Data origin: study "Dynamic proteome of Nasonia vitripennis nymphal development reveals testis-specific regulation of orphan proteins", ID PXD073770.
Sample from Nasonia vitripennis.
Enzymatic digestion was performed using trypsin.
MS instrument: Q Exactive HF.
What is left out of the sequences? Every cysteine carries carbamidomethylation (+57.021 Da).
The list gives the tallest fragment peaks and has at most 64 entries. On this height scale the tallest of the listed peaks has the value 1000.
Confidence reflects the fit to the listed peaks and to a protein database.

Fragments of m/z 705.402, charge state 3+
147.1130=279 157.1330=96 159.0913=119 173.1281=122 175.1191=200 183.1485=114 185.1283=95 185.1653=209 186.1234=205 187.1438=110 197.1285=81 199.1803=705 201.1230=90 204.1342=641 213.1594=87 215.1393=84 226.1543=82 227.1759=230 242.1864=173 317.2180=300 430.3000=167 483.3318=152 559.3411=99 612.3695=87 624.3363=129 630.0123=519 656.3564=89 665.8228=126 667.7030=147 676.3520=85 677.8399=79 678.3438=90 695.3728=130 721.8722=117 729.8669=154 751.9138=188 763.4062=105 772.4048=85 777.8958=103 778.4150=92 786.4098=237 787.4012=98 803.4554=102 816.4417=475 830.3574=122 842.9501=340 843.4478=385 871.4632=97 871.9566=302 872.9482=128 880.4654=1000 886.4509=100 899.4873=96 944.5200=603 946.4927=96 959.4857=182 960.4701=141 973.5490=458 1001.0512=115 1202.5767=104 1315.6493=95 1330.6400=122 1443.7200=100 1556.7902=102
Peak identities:
ion	m/z
y1 +K	147.11
y2 +G	204.13
y3 +L	317.22
y4 +L	430.30
y5 +E	559.34
y7 +MI	803.46
y12²⁺	695.37
y13²⁺ +I	751.91
y14²⁺ +E	816.44
y15²⁺ +Q	880.47
y16²⁺ +K	944.52
y16³⁺	630.01
y17²⁺ +L	1001.05
y17³⁺	667.70
b2 +LL	227.18
b4 +KQ	483.33
b5 +E	612.37
b11²⁺	656.36
b13²⁺ +MI	778.42
b14²⁺ +E	842.95
b15²⁺ +L	899.49
y2-H2O	186.12
y15-H2O²⁺	871.46
y15-NH3²⁺	871.96
a2	199.18
internal-LS-CO	173.13
internal-LS	201.12
internal-LK	242.19
b14²⁺ 13C	843.45
Peptide: LLKQEILSRDDMIELLGK (99%)
Modified residues: none
Chemical formula: C93H164N24O29S
Calculated monoisotopic mass: 2113.1817 Da
Explained intensity: 64%
Backbone bonds with an ion: 12 of 17
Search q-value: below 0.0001
Source protein: AAA+ ATPase domain-containing protein (A0A7M7G7F1)
Position in protein: 713-730
Species: Nasonia vitripennis
Precursor neutral mass: 2113.184 Da
Residues whose order the peaks leave open: L7-D11, M12-I13